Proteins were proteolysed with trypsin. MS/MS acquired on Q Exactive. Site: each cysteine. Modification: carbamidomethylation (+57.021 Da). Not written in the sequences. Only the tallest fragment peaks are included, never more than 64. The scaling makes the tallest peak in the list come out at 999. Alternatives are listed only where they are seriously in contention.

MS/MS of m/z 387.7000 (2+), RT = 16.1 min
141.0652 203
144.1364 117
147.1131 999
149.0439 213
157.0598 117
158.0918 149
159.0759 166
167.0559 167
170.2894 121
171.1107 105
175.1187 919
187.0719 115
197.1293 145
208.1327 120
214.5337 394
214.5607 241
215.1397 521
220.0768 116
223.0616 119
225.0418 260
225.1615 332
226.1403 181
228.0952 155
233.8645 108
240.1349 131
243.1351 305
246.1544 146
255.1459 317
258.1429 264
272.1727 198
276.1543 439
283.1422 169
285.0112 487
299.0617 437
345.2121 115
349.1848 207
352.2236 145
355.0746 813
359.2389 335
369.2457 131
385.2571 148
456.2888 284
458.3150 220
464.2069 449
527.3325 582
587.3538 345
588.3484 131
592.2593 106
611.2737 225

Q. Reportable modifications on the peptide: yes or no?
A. No, none.

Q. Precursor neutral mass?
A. 773.385 Da [(m/z − 1.00728) × 2].

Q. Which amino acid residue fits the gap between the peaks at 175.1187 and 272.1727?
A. The difference is 97.0540, which corresponds to proline (P), residue mass 97.0528.

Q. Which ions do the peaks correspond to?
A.
175.12	y1
272.17	y2
385.26	y3
527.33	y5
158.09	y1-17
255.15	y2-17
220.08	a2

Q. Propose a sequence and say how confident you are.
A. SCAALPR
Estimated confidence: 0.98
Could also be: none

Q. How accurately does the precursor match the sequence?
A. By calculation the m/z is 387.7000, which means an error of +0.1 ppm.

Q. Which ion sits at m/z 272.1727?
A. Peak m/z 272.1727 -> y2: the last 2 residues (PR), charge 1+.